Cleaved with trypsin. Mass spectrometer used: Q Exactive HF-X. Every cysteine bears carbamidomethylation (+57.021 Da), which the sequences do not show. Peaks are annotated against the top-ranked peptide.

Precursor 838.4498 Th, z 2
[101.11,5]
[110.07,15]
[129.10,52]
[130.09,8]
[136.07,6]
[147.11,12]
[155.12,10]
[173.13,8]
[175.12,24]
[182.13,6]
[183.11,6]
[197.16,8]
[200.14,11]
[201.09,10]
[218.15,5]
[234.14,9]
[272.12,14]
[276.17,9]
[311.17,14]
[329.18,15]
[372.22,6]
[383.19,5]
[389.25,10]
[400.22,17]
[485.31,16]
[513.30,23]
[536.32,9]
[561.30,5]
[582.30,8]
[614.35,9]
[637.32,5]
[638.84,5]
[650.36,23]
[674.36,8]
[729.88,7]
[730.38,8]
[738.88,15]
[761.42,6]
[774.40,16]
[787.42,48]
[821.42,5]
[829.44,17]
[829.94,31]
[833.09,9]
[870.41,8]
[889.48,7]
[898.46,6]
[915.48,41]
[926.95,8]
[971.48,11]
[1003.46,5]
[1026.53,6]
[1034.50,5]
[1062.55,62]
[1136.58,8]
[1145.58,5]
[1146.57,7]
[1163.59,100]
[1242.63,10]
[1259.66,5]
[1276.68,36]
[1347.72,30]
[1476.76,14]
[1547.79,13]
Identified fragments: 101.11 is a1+, 110.07 is Imm-H, 175.12 is y1+, 182.13 is b2-H2O+, 183.11 is b2-NH3+, 200.14 is b2+, 201.09 is internal AE, 272.12 is internal AEA, 311.17 is b3-H2O+, 329.18 is b3+, 372.22 is a4+, 383.19 is b4-NH3+, 400.22 is b4+, 485.31 is a5+, 513.30 is b5+, 582.30 is y9++, 638.84 is b11++, 650.36 is b6+, 674.36 is y11++, 729.88 is y12-H2O++, 730.38 is y12-NH3++, 738.88 is y12++, 774.40 is y13++, 829.44 is prec-H2O++, 829.94 is prec-NH3++, 1026.53 is y8+, 1145.58 is y9-H2O+, 1146.57 is y9-NH3+, 1163.59 is y9+, 1259.66 is b11-NH3+, 1276.68 is b11+, 1347.72 is y11+, 1476.76 is y12+, 1547.79 is y13+
Top hit: KAEALHVHKDFQPR, fair, 70%; KEAALHVHKDFQPR, speculative, 5%; another sequence or form, speculative, 25%
The peaks leave doubt about the order of one residue pair.